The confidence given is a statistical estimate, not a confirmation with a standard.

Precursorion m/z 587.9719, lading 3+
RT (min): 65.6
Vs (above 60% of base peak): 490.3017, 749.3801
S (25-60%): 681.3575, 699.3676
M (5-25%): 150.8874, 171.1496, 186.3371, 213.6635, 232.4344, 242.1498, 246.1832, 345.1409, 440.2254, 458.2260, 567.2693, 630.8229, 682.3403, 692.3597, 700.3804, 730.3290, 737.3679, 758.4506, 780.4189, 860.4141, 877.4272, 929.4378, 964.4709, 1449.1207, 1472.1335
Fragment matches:
m/z 246.1832: y2 +VK
m/z 490.3017: y4 +PF
m/z 692.3597: y6 +SD
m/z 749.3801: y7 +G
m/z 964.4709: y9 +SQ
m/z 242.1498: b2 +QL
m/z 699.3676: b6
m/z 860.4141: y8-NH3
m/z 681.3575: b6-H2O
m/z 682.3403: b6-NH3
m/z 780.4189: b7-H2O
m/z 345.1409: int QTD
m/z 458.2260: int LQTD
Putative peptide: QLLQTDVSQGSDPFVK
Posterior probability: 99%
PTMs: none
Elemental formula: C77H124N20O27
Theoretical neutral mass: 1760.8945 Da
Error: -0.3 ppm
Share of listed intensity explained: 71%
Bonds covered: 7 of 15
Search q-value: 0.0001
Protein's organism: Rattus norvegicus
Order not fixed by the main ion series: Q1-L2, L3-D6, S8-Q9, S11-D12, P13-F14, V15-K16

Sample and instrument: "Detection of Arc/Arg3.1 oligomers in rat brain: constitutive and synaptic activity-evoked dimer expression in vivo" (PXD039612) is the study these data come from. The sample originates from Rattus norvegicus. The study asks whether Arc/Arg3.1 forms oligomers in mammalian brain, using in situ crosslinking, Arc immunoprecipitation and SDS-PAGE. Gel bands matching Arc monomer, dimer or oligomer sizes were excised and analysed by LC-MS/MS to confirm Arc in them. Dentate gyrus tissue after LTP induction in rats was compared with contralateral control tissue by immunoblotting. The digest was prepared with trypsin. Instrument = Orbitrap Exploris 480; fragmentation = HCD.